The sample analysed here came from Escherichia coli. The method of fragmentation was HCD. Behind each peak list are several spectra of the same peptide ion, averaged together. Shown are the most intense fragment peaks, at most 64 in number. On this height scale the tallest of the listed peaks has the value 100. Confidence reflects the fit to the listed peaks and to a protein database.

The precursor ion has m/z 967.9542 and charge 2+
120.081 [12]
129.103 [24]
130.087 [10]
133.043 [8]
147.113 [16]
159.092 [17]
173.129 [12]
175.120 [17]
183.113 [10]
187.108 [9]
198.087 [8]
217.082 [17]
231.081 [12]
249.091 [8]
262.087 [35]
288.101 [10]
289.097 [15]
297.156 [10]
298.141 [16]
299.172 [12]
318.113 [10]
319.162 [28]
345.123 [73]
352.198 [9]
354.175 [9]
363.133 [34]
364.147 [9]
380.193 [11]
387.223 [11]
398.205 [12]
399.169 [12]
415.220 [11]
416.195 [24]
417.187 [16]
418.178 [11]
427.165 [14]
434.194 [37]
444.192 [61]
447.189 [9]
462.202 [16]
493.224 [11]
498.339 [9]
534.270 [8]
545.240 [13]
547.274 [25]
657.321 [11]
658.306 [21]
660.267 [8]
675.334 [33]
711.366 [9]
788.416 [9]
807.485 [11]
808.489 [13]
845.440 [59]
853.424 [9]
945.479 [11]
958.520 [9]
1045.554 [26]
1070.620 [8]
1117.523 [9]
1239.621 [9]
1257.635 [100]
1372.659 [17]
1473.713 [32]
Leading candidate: GGM[+15.9949]TVTDPDSIGIQIDGDK 99%
Molecular formula: C79H131N21O33S
Share of listed intensity explained: 67%
Residues the ladder does not order: G1-M3, P8-D9, G17-D18
Ion assignments:
ion	m/z
y1	147.113
y3	319.162
y4	434.194
y5	547.274
y6	675.334
y7	788.416
y8	845.440
y9	958.520
y10	1045.554
y12	1257.635
y13	1372.659
y14	1473.713
b3	262.087
b4	363.133
b5	462.202
y1-H2O	129.103
y1-NH3	130.087
y6-H2O	657.321
y6-NH3	658.306
y12-H2O	1239.621
b3-CH4SO	198.087
b4-H2O	345.123
b5-CH4SO	398.205
b5-H2O	444.192
b6-H2O	545.240
b7-H2O	660.267
int(TD)	217.082
int(M[+15.9949]T-H2O)	231.081
int(M[+15.9949]T)	249.091
int(GIQ)	299.172